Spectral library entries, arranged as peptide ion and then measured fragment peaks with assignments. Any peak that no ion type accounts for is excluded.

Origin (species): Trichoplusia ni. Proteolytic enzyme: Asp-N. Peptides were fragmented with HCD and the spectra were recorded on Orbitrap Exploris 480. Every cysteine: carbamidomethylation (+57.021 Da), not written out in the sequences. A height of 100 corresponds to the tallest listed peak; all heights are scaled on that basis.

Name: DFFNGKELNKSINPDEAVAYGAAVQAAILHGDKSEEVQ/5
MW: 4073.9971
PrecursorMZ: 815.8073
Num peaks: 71
120.081 12 F immonium
129.066 4 y1-18
130.050 7 y1-17
136.076 100 Y immonium
143.118 9 int(AV-28)
147.077 22 y1
171.114 5 int(AV)
200.103 14 int(QA)
213.087 5 int(PD)
221.093 11 int(YG)
228.135 6 y2-18
235.108 24 a2
246.145 11 y2
263.103 14 b2
292.129 15 int(AYG)
299.171 9 int(AVQ)
342.131 13 int(PDE)
363.168 8 int(AYGA)
370.209 5 int(AAVQ)
410.172 6 b3
413.167 7 int(PDEA)
512.235 5 int(PDEAV)
573.951 6 b15^3+
574.284 7 b15^3+ 13C
616.967 6 b16^3+
627.821 6 y11^2+
640.643 5 b17^3+
640.979 10 b17^3+ 13C
663.340 6 y12^2+
689.852 9 y13-18^2+
698.859 12 y13^2+
745.871 5 b13-17^2+
754.380 27 b13^2+
762.889 18 y14^2+
793.897 5 b14-18^2+
794.397 10 b14-18^2+ 13C
812.423 26 y15^2+
838.379 5 b7
838.936 7 y16-18^2+
839.442 9 y16-18^2+ 13C
847.940 24 y16^2+
860.419 12 b15^2+
860.919 15 b15^2+ 13C
883.463 21 y17^2+
891.403 12 y8
903.453 5 y18-17^2+
911.970 52 y18^2+
916.435 5 b16-17^2+
916.933 6 b16-17^2+ 13C
924.944 26 b16^2+
951.459 13 b8
951.953 17 b17-17^2+
960.462 50 b17^2+
993.503 22 y19^2+
994.002 32 y19^2+ 13C
1000.993 6 b18-18^2+
1001.484 9 b18-17^2+
1009.996 20 b18^2+
1010.495 29 b18^2+ 13C
1028.467 19 y9
1029.020 20 y20^2+
1036.509 6 b19-18^2+
1045.516 33 b19^2+
1065.509 6 b9
1141.549 14 y10
1254.633 10 y11
1325.674 9 y12
1378.708 7 y13-18
1396.716 14 y13
1507.756 9 b13
1524.772 7 y14
Confidence: 99%

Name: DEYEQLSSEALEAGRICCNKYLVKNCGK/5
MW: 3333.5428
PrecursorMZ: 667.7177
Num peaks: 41
129.066 12 int(AG)
129.102 49 y1-18
136.076 71 Y immonium
147.077 23 int(SS-28)
157.062 8 int(SS-18)
175.071 10 int(SS)
187.108 8 y2-17
201.124 16 int(LS)
217.082 100 a2
240.099 11 int(EQ-18)
245.077 67 b2
258.109 11 int(EQ)
265.119 21 int(EY-28)
288.120 9 int(SEA)
293.114 17 int(EY)
375.149 10 int(SSEA)
408.141 17 b3
421.172 18 int(YEQ)
478.208 13 y4
491.264 12 y8^2+
537.183 17 b4
606.304 27 y5
647.662 19 y16^3+
647.996 32 y16^3+ 13C
665.242 14 b5
690.674 62 y17^3+
705.375 14 y6
728.372 19 y18^3+
752.052 22 y19^3+
752.379 58 y19^3+ 13C
778.321 11 b6
795.060 14 y20^3+
818.459 14 y7
824.073 28 y21^3+
853.084 38 y22^3+
890.781 14 y23^3+
970.991 22 y16^2+
981.524 26 y8
1035.509 21 y17^2+
1092.056 21 y18^2+
1127.559 15 y19^2+
Confidence: 99%